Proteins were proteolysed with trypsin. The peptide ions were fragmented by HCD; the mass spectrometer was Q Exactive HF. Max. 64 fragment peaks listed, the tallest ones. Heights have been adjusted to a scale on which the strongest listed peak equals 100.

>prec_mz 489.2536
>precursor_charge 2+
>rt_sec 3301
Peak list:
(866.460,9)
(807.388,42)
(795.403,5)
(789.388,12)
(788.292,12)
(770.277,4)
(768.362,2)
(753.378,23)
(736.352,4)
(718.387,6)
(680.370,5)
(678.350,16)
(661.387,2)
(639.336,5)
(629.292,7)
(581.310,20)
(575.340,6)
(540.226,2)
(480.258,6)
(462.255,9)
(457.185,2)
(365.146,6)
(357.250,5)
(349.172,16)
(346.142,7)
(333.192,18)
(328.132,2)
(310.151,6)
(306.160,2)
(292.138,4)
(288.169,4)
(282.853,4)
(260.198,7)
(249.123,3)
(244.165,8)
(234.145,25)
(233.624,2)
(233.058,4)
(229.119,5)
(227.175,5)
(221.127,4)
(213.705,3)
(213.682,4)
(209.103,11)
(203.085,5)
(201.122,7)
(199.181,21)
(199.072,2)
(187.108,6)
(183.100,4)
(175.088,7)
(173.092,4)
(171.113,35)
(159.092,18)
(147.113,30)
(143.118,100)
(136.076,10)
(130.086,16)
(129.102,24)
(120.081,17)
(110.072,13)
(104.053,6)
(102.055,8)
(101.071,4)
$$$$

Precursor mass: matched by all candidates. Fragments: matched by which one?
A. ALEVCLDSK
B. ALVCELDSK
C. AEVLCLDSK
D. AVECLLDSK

It's D: AVECLLDSK.

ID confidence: secure
Labelled peaks: {"imm(E)": 102.055, "y1-H2O+": 129.102, "y1-NH3+": 130.086, "a2+": 143.118, "y1+": 147.113, "b2+": 171.113, "int LL-CO": 199.181, "int VE-CO": 201.122, "int LL": 227.175, "int VE": 229.119, "int EC": 233.058, "y2+": 234.145, "int ECL-H2O": 328.132, "int ECL": 346.142, "y3+": 349.172, "y4+": 462.255, "y5+": 575.340, "y6+": 678.350, "y7-H2O+": 789.388, "y7+": 807.388}
Likely co-fragmented peptide: AHTM(ox)TDDVTFWK, charge 3, m/z 489.89; its peaks: b2+ 209.103, b3+ 310.151, y2+ 333.192, b4+ 457.185, y3+ 480.258, y4+ 581.310, b7+ 788.292, y6+ 795.403